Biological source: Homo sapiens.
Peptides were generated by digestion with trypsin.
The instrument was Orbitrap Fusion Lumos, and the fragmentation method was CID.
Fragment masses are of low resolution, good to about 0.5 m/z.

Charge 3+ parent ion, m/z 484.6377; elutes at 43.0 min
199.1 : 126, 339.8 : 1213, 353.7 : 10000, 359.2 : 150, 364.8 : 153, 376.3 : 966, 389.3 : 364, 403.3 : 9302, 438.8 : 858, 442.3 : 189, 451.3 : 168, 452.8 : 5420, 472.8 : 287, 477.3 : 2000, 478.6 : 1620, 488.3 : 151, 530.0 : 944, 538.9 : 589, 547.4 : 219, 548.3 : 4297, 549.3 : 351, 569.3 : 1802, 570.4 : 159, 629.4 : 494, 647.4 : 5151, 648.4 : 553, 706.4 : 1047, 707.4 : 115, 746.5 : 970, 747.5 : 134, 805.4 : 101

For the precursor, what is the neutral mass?
Taking the proton mass 1.00728 off the m/z and then multiplying by 3 gives 1450.891 Da.

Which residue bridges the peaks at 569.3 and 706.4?
Spacing 137.1 -> histidine (H), residue mass 137.1.

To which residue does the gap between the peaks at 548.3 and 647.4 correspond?
Between the peaks lies a gap of 99.1, matching valine (V), for which the residue mass is 99.1.

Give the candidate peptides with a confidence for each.
- [+229.1629]-EPLHVVATK[+229.1629] [0.99]

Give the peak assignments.
mz,ion
353.7,b4²⁺
376.3,y1
403.3,b5²⁺
452.8,b6²⁺
477.3,y2
478.6,precursor-H2O³⁺
530.0,b8-H2O²⁺
547.4,y8²⁺
548.3,y3
549.3,y3 M+1
569.3,b3
570.4,b3 M+1
629.4,y4-H2O
647.4,y4
648.4,y4 M+1
706.4,b4
707.4,b4 M+1
746.5,y5
747.5,y5 M+1

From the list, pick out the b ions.
b3, b4, b5 and b6.

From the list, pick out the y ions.
y1, y2, y3, y4, y5 and y8.

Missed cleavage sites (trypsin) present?
None.

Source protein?
Protein THEMIS (THEMIS, Q8N1K5), residues 363 to 371.